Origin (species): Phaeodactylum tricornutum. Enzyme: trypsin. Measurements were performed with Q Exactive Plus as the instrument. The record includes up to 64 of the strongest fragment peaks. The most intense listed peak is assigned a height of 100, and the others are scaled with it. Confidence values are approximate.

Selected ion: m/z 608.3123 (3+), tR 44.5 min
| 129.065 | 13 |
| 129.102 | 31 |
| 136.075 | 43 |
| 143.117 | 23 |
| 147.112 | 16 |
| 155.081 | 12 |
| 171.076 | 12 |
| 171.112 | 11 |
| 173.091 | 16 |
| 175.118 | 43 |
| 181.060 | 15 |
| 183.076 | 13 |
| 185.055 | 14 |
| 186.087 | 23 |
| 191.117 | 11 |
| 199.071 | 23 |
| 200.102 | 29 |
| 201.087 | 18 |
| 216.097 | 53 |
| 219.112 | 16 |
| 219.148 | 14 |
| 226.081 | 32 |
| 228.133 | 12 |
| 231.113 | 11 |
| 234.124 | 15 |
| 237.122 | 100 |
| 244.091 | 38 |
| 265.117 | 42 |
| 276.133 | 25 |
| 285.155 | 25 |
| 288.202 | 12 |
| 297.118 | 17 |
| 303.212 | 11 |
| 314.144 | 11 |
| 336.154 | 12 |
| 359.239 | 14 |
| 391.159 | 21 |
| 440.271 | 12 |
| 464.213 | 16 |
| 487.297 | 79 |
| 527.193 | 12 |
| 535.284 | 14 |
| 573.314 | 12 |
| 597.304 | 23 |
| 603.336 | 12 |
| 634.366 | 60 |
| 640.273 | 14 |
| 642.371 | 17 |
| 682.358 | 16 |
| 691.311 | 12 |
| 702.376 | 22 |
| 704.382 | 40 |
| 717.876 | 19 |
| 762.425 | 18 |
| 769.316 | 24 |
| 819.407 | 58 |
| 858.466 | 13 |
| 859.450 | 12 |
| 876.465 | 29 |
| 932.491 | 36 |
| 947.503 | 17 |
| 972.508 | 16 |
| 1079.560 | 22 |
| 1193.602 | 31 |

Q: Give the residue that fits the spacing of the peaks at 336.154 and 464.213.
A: Gap of 128.059 observed, consistent with residue mass 128.059 for glutamine (Q).

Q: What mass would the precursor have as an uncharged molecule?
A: 1821.915 Da = 3 × (m/z − 1.00728).

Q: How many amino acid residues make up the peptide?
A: 17 amino acid residues.

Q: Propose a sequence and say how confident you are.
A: TYAQVGQQANQFGAALR (very high, 99%)

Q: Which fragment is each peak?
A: a(2) at 237.122, y(5) at 487.297, y(6) at 634.366, y(1) at 175.118, Y immonium at 136.075, b(2) at 265.117, y(8) at 876.465, int. GAA at 200.102, int. FGA at 276.133, int. QVG at 285.155, y(7) at 762.425, y(9) at 947.503, b(4) at 464.213, y(3) at 359.239, y(2) at 288.202, b(3) at 336.154, int. GQQ at 314.144

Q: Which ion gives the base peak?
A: Assignment for m/z 237.122: a(2), i.e. the first 2 residues (TY), charge 1+, minus CO.

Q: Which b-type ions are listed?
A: b2, b3 and b4.

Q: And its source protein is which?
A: Long-chain acyl-CoA synthetase 1 (U5TUL9), residues 113 to 129; the same sequence is also encoded elsewhere (other genes: 1).

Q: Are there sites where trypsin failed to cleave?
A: It has none.